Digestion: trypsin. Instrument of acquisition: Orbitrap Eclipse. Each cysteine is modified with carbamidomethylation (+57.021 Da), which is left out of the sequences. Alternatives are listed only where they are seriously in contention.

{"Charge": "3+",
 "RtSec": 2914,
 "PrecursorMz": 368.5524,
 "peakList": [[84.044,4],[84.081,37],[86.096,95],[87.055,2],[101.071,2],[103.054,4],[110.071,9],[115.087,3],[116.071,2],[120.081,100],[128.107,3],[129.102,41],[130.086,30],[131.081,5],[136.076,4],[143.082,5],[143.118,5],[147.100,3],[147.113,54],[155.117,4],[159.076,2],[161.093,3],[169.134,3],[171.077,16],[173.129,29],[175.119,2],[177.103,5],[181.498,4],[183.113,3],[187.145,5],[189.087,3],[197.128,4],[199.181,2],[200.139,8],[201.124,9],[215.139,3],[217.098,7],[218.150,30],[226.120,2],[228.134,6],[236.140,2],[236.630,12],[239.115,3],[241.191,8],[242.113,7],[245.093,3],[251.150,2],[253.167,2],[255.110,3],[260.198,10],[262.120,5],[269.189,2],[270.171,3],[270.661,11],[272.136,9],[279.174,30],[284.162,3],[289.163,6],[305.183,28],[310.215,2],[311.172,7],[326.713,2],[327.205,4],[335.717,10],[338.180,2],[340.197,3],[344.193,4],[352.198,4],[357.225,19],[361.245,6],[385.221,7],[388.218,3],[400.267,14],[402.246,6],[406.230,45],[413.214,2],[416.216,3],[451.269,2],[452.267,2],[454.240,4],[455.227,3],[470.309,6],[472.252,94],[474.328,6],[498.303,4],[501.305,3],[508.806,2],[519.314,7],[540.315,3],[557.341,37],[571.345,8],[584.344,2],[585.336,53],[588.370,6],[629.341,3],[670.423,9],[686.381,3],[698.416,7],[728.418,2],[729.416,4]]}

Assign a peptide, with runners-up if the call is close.
SIRDLLTSAK
Confidence in the match: 99%

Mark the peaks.
147.11 y(1) | 218.15 y(2) | 305.18 y(3) | 406.23 y(4) | 519.31 y(5) | 452.27 y(8)++ | 508.81 y(9)++ | 201.12 b(2) | 357.23 b(3) | 472.25 b(4) | 236.63 b(4)++ | 585.34 b(5) | 698.42 b(6) | 129.10 y(1)-H2O | 130.09 y(1)-NH3 | 200.14 y(2)-H2O | 388.22 y(4)-H2O | 501.31 y(5)-H2O | 729.42 y(7)-H2O | 183.11 b(2)-H2O | 340.20 b(3)-NH3 | 454.24 b(4)-H2O | 455.23 b(4)-NH3 | 173.13 a(2) | 557.34 a(5) | 670.42 a(6) | 131.08 internal-SA-CO | 159.08 internal-SA | 161.09 internal-TS-CO | 171.08 internal-TS-H2O | 187.15 internal-LT-CO | 189.09 internal-TS | 197.13 internal-LT-H2O | 215.14 internal-LT | 272.14 internal-RD | 385.22 internal-IRD | 498.30 internal-IRDL | 84.08 K-NH3 immonium | 86.10 L/I immonium

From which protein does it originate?
Rhoptry neck protein RON8 (RON8, S8F1T4), residues 1053 to 1062.

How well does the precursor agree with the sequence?
By calculation the m/z is 368.5522, which means an error of +0.7 ppm.